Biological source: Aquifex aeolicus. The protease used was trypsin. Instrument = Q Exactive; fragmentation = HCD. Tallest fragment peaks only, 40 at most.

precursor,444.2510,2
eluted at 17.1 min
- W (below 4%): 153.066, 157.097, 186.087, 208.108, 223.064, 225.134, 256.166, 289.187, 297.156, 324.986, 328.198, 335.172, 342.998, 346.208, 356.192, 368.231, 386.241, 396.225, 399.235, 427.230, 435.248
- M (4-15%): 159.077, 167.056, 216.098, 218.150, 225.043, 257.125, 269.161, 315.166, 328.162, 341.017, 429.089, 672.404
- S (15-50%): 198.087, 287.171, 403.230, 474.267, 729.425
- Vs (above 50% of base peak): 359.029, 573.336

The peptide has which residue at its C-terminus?
Lysine, symbol K.

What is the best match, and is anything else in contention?
GTGVVAGGAAK (firm, 99%)

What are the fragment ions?
218.15 y2+, 289.19 y3+, 346.21 y4+, 403.23 y5+, 474.27 y6+, 573.34 y7+, 287.17 y7++, 672.40 y8+, 729.43 y9+, 159.08 b2+, 216.10 b3+, 315.17 b4+, 328.20 y4-H2O+, 198.09 b3-H2O+, 297.16 b4-H2O+, 396.23 b5-H2O+, 435.25 p-H2O++, 157.10 internal-GV, 186.09 internal-AGG, 256.17 internal-GVV, 257.13 internal-AGGA

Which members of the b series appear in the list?
b2, b3 and b4.

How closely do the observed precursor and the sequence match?
From the calculated m/z, 444.2509, an error of +0.2 ppm follows.